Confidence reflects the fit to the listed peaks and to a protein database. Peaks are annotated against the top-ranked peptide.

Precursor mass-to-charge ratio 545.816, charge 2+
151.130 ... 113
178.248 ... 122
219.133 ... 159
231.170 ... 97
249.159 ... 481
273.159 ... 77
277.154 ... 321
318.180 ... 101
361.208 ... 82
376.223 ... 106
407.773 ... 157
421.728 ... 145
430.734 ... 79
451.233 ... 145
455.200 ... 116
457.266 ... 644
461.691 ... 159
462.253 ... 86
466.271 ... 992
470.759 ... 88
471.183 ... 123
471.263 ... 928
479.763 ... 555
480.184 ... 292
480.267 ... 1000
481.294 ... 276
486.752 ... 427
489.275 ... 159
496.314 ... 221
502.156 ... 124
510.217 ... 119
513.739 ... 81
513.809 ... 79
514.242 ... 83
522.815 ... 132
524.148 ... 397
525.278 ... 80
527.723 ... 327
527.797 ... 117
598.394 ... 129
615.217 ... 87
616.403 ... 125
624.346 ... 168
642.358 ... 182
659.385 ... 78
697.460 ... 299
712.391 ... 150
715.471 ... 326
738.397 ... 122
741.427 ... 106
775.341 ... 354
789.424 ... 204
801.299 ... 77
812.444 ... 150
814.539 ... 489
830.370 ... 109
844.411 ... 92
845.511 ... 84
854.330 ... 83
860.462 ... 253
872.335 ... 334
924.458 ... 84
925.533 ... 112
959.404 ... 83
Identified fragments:
231.170 → y2
481.294 → y8²⁺
642.358 → b5
789.424 → b6
860.462 → b7
430.734 → b7²⁺
480.267 → b8²⁺
525.278 → b4-H2O
624.346 → b5-H2O
421.728 → b7-H2O²⁺
471.263 → b8-H2O²⁺
318.180 → internal-VFA
Peptide: EREKVFAVL, probability 0.99
Modifications: none
Theoretical neutral mass: 1089.6182 Da
Explained intensity: 25%
Cleavages seen: 5 of 8
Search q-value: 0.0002
Taxon: Homo sapiens
Apparently also in the isolation window: YLVVKIEKV (2+, m/z 545.85): b2 277.154, b3 376.223, y5 616.403, y6 715.471, y7 814.539, b7 845.511

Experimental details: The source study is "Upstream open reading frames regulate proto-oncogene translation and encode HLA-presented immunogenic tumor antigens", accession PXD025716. The sample was sourced from Homo sapiens. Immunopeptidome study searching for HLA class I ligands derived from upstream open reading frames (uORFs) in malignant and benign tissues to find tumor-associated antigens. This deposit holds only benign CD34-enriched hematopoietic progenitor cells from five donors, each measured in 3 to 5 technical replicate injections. No digest: the peptides were measured without adding a protease. Fragmentation used: CID.